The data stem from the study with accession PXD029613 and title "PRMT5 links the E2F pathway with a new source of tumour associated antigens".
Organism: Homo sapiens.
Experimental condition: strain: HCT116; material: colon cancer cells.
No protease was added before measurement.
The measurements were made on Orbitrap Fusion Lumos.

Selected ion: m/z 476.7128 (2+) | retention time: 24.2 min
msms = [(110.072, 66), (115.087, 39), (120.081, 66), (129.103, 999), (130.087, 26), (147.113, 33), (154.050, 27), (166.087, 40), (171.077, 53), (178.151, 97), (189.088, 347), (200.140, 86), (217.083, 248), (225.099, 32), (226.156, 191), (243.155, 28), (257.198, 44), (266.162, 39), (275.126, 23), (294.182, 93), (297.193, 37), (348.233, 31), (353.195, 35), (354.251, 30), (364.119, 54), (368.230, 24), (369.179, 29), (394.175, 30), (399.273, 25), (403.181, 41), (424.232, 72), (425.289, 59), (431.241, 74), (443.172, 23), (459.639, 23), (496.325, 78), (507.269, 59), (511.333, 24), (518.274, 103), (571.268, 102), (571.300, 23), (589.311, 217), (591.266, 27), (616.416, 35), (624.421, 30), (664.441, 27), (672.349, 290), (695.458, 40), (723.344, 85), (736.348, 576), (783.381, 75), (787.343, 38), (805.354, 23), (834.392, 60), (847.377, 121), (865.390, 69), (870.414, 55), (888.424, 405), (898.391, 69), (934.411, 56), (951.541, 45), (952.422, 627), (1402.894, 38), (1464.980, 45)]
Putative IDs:
* SEM[Oxidation]ASHKF | almost certain
Modifications: oxidation on M3 | Chemical formula: C40H61N11O14S | Monoisotopic mass: 951.4120 Da | Precursor mass error: -1.0 ppm | Protein's organism: Homo sapiens
Explained peaks:
m/z 110.072: imm(H)
m/z 120.081: imm(F)
m/z 166.087: y1
m/z 189.088: a2
m/z 217.083: b2
m/z 294.182: y2
m/z 353.195: int. SHK
m/z 364.119: b3
m/z 394.175: b7++
m/z 424.232: int. ASHK
m/z 431.241: y3
m/z 443.172: int. M[Oxidation]ASH
m/z 518.274: y4
m/z 571.300: y5-H2O
m/z 589.311: y5
m/z 672.349: y6-CH4SO
m/z 723.344: b7-CH4SO
m/z 736.348: y6
m/z 787.343: b7
m/z 847.377: y7-H2O
m/z 865.390: y7
m/z 952.422: p